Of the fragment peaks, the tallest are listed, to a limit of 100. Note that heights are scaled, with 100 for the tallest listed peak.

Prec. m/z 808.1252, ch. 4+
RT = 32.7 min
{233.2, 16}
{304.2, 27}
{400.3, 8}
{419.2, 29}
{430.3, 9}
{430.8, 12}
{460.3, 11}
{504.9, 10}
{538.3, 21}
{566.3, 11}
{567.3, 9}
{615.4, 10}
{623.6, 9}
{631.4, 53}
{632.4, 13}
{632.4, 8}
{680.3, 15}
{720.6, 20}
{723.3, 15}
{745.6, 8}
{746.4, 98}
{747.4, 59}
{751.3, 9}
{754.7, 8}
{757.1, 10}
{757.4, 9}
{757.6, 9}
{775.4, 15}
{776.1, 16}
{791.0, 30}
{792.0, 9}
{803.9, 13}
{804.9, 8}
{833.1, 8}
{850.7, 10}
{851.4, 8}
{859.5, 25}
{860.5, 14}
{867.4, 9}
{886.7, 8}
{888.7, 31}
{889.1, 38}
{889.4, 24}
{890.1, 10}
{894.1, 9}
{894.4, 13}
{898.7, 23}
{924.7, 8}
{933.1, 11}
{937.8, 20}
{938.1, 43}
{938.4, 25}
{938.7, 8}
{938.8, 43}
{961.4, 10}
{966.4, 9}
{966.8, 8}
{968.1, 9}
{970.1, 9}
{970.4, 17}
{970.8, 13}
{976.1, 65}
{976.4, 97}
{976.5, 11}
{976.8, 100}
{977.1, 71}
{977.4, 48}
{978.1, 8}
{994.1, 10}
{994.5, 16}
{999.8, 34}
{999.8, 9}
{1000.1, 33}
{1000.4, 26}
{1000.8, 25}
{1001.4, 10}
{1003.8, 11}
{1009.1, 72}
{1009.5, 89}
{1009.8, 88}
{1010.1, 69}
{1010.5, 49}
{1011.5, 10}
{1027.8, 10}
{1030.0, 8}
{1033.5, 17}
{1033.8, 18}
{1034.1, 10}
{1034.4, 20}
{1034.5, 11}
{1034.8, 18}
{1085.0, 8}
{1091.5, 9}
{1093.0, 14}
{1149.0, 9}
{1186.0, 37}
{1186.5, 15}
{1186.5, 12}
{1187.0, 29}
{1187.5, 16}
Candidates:
* GFVDFNSEEDAKAAKEAMEDGEIDGNKVTL: 99%
Modified residues: none
Molecular formula: C137H213N35O53S
Precursor error: -1.6 ppm
Matched intensity: 32%
Backbone bonds with an ion: 11 of 29
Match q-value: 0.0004
Measured neutral mass: 3228.472 Da
Stretches of unproven order: G1-F2, S7-D20, G21-E22, G25-N26, K27-V28, T29-L30
Annotated peaks:
233.2,y2
304.2,b3
419.2,b4
460.3,y4
566.3,b5
631.4,y6
632.4,y6+i
680.3,b6
746.4,y7
747.4,y7+i
803.9,parent-H2O(4+)
859.5,y8
860.5,y8+i
889.1,y25(3+)
938.1,y26(3+)
976.4,y27(3+)
1000.1,b28(3+)
1009.5,y28(3+)
1093.0,b20(2+)
1186.0,b22(2+)

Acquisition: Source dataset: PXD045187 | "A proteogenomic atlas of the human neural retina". Sample: Homo sapiens. Sample conditions: material: neural retina; clinical group: healthy (no visual impairment). The protease here was chymotrypsin. Data acquired on timsTOF Pro 2. Fragment tolerance: 0.5 m/z.